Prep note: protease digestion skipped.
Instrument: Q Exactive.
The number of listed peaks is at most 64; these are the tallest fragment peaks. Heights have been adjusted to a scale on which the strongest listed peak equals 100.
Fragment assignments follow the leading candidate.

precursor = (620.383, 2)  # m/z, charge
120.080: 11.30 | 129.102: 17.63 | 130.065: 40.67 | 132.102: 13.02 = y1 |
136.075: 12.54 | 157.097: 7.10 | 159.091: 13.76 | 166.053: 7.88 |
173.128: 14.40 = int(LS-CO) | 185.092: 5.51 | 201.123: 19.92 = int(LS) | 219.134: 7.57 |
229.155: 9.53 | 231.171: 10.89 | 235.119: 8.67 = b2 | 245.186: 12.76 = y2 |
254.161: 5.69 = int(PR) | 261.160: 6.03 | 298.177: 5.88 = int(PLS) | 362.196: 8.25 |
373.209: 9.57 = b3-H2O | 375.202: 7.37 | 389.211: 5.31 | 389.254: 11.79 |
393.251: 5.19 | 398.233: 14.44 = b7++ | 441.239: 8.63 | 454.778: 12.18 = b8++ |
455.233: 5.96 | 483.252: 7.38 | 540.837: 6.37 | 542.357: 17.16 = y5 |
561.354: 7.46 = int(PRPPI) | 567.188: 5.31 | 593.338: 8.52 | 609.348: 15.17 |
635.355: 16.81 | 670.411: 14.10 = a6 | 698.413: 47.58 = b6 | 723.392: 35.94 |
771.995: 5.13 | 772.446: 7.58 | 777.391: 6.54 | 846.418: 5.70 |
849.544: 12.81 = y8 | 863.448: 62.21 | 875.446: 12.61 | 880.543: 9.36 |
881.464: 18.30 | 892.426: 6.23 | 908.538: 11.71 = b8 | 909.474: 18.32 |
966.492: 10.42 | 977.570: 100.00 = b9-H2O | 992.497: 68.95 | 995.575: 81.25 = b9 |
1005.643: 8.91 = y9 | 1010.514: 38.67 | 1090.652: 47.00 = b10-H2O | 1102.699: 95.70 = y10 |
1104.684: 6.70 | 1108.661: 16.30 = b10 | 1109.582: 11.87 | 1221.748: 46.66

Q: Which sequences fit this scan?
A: HPRPPIPLSLL
How sure: almost certain, 99%
Probably co-isolated: NPRQINWTVL, 2+, precursor 620.84. Ions: y2 at 231.171, b5 at 609.348, b6 at 723.392, b7 at 909.474, b8 at 1010.514, b9 at 1109.582